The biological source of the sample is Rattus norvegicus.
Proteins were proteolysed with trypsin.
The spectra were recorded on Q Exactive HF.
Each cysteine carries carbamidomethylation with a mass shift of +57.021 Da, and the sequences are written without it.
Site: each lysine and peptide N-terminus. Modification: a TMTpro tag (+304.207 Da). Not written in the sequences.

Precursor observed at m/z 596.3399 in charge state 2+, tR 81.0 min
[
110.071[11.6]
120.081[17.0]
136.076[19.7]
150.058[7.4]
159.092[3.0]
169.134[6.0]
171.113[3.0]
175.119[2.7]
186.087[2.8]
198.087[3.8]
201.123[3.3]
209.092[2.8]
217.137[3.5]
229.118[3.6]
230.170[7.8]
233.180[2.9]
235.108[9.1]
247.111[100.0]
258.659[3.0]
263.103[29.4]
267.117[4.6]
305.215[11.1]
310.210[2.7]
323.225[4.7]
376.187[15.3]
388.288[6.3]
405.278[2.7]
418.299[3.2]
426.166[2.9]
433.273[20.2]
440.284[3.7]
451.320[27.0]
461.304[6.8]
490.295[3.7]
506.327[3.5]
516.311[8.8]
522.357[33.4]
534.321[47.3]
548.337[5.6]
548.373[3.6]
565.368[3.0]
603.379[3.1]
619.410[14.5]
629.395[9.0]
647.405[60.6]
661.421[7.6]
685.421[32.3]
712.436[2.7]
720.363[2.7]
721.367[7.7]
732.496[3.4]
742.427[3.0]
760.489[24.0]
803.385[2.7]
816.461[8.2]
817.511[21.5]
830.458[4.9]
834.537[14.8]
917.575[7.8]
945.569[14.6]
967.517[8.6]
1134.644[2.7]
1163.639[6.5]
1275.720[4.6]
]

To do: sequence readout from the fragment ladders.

Since the precursor at m/z 596.3399 has charge 2+, its neutral mass is 1190.665 Da.

The b series is read from the N-terminus and starts from a proton (1.007):
b1 433.273: +432.266 = Q with the terminal +304.21
b2 534.321: +101.048 = T
b3 647.405: +113.084 = L/I
b4 760.489: +113.084 = L/I
b5 817.511: +57.022 = G
b6 945.569: +128.058 = Q
From the end of the b ladder to the whole peptide (MH+, less water): 228.09 = a gap that may be D + L/I, or E + V, or M + P, or N + N (this step gives no order)

Combined: QTLLGQ[gap 228.09]. These steps give only the mass of each gap. Read L as L or I.

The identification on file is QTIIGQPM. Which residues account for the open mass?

PM accounts for the 228.09 gap (calc. 228.093).
The peptide's calculated mass is 1190.665 Da.

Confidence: confident
Assigned peaks: 150.058 (y1), 171.113 (int. IG), 186.087 (int. GQ), 247.111 (y2), 305.215 (intact tag), 405.278 (a1), 433.273 (b1), 506.327 (a2), 516.311 (b2-H2O), 534.321 (b2), 619.410 (a3), 629.395 (b3-H2O), 647.405 (b3), 732.496 (a4), 760.489 (b4), 817.511 (b5), 917.575 (a6), 945.569 (b6)